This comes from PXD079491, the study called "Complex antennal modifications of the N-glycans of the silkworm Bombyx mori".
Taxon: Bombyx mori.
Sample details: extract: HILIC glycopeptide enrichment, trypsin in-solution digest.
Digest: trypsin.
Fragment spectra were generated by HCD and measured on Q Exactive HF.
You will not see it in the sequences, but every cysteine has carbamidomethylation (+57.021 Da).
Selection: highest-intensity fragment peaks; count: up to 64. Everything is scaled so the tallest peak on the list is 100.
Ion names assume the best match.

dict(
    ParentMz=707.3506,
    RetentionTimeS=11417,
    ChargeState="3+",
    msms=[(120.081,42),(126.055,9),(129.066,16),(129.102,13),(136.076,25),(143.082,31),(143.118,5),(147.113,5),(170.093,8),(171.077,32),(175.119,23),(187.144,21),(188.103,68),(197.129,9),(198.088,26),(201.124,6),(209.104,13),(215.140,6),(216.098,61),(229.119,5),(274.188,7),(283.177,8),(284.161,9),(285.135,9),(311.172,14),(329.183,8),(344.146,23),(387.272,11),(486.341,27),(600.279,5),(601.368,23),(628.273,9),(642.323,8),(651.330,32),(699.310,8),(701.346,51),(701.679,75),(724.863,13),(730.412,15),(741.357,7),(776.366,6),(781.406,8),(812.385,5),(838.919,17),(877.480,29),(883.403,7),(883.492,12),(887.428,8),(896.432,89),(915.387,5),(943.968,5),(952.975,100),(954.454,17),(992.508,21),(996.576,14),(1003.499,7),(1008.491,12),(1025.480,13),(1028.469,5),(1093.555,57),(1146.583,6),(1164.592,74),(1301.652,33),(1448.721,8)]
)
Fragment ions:
| m/z | ion |
|---|---|
| 175.119 | y1+ +R |
| 274.188 | y2+ +V |
| 387.272 | y3+ +I |
| 486.341 | y4+ +V |
| 601.368 | y5+ +D |
| 730.412 | y6+ +E |
| 877.480 | y7+ +F |
| 992.508 | y8+ +D |
| 1093.555 | y9+ +T |
| 1164.592 | y10+ +A |
| 1301.652 | y11+ +H |
| 651.330 | y11++ |
| 1448.721 | y12+ +F |
| 724.863 | y12++ |
| 781.406 | y13++ +L |
| 838.919 | y14++ +D |
| 896.432 | y15++ +D |
| 952.975 | y16++ +I |
| 1003.499 | y17++ +T |
| 216.098 | b2+ +NT |
| 329.183 | b3+ +I |
| 1146.583 | y10-H2O+ |
| 642.323 | y11-H2O++ |
| 887.428 | y15-H2O++ |
| 943.968 | y16-H2O++ |
| 198.088 | b2-H2O+ |
| 311.172 | b3-H2O+ |
| 188.103 | a2+ |
| 701.346 | parent-H2O+++ |
| 701.679 | parent-NH3+++ |
| 187.144 | internal TI-CO |
| 197.129 | internal TI-H2O |
| 201.124 | internal ID-CO |
| 209.104 | internal HA |
| 215.140 | internal TI |
| 229.119 | internal ID |
| 285.135 | internal FH |
| 344.146 | internal IDD |
| 120.081 | imm(F) |
ID: NTIDDLFHATDFEDVIVR (0.99)
Modified residues: none | Elemental formula: C94H142N24O32 | Theoretical neutral mass: 2119.0222 Da | Bond coverage: 17 of 17 | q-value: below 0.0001 | Protein: Bacterial surface antigen (D15) domain-containing protein (101738224, A0A8R2AJZ2) | Residues: 66-83 | Precursor neutral mass: 2119.030 Da